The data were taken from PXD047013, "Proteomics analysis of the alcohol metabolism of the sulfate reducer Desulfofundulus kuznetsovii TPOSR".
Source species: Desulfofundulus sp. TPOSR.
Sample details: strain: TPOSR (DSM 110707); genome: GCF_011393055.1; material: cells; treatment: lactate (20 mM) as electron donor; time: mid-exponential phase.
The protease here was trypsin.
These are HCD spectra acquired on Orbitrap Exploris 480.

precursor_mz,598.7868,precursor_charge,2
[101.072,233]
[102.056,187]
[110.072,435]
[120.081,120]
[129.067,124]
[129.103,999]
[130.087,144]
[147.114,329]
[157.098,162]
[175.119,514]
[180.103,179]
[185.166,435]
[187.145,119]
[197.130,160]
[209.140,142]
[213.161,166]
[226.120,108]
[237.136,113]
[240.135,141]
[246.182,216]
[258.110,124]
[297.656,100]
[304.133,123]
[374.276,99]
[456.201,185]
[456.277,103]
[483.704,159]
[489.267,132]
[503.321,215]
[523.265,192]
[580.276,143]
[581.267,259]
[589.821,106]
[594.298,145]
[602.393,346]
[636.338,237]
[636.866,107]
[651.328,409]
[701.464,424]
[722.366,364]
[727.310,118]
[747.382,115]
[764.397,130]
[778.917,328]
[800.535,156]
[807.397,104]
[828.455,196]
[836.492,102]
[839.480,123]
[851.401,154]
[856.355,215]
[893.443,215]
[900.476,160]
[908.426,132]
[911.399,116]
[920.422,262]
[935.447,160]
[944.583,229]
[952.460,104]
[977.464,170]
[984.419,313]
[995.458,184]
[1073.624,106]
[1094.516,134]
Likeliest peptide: VLQEM[+15.9949]EFER (99%)
Elemental formula: C51H81N13O18S
Calculated monoisotopic mass: 1195.5543 Da
Mass error: +3.9 ppm
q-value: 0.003
Stretches of unproven order: V1-L2, E6-E8
Identified fragments: 175.119 y1, 580.276 y4, 727.310 y5, 856.355 y6, 984.419 y7, 213.161 b2, 920.422 y7-CH4SO, 483.704 y7-H2O++, 185.166 a2, 101.072 imm. Q, 102.056 imm. E, 120.081 imm. F